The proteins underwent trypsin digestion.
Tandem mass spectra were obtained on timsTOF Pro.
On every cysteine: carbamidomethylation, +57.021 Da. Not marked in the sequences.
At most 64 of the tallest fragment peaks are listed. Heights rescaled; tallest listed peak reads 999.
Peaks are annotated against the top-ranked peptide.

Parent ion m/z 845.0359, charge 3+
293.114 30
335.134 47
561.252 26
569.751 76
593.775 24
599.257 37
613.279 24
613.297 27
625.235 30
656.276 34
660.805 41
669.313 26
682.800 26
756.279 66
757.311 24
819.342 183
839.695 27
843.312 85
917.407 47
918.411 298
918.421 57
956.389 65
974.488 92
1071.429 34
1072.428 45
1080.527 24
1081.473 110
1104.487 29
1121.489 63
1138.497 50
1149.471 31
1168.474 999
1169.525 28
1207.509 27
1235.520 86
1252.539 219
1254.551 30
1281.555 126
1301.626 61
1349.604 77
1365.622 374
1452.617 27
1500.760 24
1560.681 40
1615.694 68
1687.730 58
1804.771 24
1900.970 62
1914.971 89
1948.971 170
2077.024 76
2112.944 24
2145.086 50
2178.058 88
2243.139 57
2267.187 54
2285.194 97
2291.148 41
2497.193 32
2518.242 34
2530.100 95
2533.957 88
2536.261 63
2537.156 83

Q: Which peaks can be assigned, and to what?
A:
625.235  y5
756.279  y6
843.312  y7
956.389  y8
1071.429  y9
1168.474  y10
1281.555  y11
1452.617  y13
1615.694  y14
599.257  b5
656.276  b6
819.342  b7
918.411  b8
1081.473  b9
1138.497  b10
569.751  b10(2+)
1252.539  b11
1365.622  b12
1235.520  b11-NH3
1301.626  b12-CH4SO
1560.681  b14-NH3
335.134  NGY internal

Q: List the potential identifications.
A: M[Oxidation]HSINGYVYGNLPDLSMCM[Oxidation]GNK (fairly confident, 85%); or M[Oxidation]HSINGYVYGNLPDLSM[Oxidation]CMGNK (doubtful, 10%)

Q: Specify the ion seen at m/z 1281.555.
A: m/z 1281.555 is assigned as y11, that is, the last 11 residues (LPDLSMCMGNK), charge 1+.